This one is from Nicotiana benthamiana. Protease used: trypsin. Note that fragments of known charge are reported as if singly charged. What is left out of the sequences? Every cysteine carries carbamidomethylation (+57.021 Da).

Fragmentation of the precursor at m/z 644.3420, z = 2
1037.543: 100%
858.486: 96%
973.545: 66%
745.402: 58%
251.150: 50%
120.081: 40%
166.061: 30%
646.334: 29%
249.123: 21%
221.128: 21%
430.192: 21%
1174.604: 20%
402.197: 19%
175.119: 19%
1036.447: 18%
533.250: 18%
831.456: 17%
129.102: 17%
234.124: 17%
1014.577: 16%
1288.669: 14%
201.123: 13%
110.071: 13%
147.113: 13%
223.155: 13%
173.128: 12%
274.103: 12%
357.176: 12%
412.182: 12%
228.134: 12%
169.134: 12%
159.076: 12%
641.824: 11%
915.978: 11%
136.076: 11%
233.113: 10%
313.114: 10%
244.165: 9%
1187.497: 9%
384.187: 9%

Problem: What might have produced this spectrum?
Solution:
- N[Deamidated]GTGVIVICPTR: 98%

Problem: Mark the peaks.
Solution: y1 175.119, b3 274.103, b4-H2O 313.114, a5 402.197, b5-H2O 412.182, b5 430.192, y4 533.250, y5 646.334, y6 745.402, y7 858.486, y9 1014.577

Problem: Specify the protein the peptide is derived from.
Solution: ATP-dependent RNA helicase (LOC104212347, A0A1U7UV10, Nicotiana sylvestris), residues 150 to 161; it is shared, with other genes numbering 2.

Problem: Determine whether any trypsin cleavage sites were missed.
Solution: Count: 0.